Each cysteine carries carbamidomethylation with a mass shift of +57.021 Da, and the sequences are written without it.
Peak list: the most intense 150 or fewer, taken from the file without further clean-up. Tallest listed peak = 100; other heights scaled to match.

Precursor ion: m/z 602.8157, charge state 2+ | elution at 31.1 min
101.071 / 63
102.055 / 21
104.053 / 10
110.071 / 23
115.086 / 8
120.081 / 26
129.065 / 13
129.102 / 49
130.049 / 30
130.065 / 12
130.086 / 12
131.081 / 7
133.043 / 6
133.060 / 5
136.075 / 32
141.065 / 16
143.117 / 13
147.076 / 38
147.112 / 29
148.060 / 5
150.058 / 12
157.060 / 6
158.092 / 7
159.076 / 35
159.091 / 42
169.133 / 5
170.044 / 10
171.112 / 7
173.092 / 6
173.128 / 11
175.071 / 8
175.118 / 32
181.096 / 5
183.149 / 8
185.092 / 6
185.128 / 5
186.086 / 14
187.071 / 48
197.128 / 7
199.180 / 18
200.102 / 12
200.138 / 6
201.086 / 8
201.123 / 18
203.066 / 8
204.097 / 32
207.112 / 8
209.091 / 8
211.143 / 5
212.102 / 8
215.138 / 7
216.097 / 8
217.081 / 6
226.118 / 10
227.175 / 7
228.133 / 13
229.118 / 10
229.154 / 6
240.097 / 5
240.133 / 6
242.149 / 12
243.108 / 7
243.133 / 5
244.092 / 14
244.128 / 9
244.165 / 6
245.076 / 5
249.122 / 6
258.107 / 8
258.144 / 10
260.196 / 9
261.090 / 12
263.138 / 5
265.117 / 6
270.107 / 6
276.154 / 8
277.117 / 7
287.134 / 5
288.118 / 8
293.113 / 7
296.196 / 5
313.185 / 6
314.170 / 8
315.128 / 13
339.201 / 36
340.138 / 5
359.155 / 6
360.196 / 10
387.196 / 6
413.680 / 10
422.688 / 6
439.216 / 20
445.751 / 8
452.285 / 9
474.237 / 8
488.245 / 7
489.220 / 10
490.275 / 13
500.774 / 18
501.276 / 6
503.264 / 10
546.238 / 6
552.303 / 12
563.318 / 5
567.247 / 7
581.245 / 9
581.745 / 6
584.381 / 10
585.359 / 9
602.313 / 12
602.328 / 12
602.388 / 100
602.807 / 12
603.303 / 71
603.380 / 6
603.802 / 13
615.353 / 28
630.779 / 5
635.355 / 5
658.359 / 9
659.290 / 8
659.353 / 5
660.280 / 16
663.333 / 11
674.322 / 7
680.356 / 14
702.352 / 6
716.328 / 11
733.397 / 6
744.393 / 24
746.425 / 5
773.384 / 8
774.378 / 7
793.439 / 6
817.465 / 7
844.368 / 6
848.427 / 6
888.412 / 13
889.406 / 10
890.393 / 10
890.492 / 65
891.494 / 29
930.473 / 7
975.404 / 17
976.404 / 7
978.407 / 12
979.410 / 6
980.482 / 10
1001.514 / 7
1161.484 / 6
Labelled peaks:
y1 +K: 147.112
y2 +E: 276.154
y3 +Y: 439.216
y4 +I: 552.303
y5 +Q: 680.356
y6 +I: 793.439
y7 +P: 890.492
y7^2: 445.751
b2 +AD: 187.071
b3 +Q: 315.128
y1-H2O: 129.102
y1-NH3: 130.086
y2-H2O: 258.144
y5-NH3: 663.333
y8-H2O^2: 500.774
a2: 159.076
a3: 287.134
parent^2: 602.807
internal QPI: 339.201
internal PIQI: 452.285
internal PIQIYE: 744.393
Imm-Q: 101.071
Imm-E: 102.055
Imm-Y: 136.075
y8-H2O^2 13C: 501.276
y7 13C: 891.494
Proposed sequence: ADQPIQIYEK, high
Modifications: none
Chemical formula: C54H85N13O18
Bond coverage: 8 of 9
Measured neutral mass: 1203.617 Da
Cleavage: one end was not made by the enzyme

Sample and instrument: The sample under study is from Actinia fragacea. Recorded for this sample: extract: SDT buffer protein extract, trypsin digest. Digested with trypsin. The instrument used was Q Exactive HF.